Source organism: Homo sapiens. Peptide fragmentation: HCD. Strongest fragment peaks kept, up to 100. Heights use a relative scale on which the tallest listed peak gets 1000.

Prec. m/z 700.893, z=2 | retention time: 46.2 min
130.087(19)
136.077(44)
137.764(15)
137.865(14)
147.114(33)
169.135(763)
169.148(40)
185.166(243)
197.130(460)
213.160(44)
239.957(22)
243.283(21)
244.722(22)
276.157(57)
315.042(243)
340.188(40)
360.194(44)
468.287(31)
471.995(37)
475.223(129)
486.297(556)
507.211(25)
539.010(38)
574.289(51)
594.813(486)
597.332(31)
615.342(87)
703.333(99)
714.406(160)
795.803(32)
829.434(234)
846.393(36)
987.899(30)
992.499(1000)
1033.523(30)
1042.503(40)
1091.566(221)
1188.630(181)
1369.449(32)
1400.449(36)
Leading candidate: LVPVYDVEPLEK (confidence 0.99)
Mods: none
Elemental formula: C66H105N13O20
Share of listed intensity explained: 88%
Organism: Homo sapiens
Residues the ladder does not order: L1-V2, P9-L10
Labelled peaks: y1 147.114 | y2 276.157 | y4 486.297 | y5 615.342 | y6 714.406 | y7 829.434 | y8 992.499 | y9 1091.566 | y10 1188.630 | y10^2+ 594.813 | b2 213.160 | y1-NH3 130.087 | y4-H2O 468.287 | y5-H2O 597.332 | a2 185.166 | int(VP-CO) 169.135 | int(VP) 197.130 | int(EPL) 340.188 | int(PVY) 360.194 | int(PVYD) 475.223 | int(YDVE) 507.211 | int(PVYDV) 574.289 | int(PVYDVE) 703.333 | immonium Y 136.077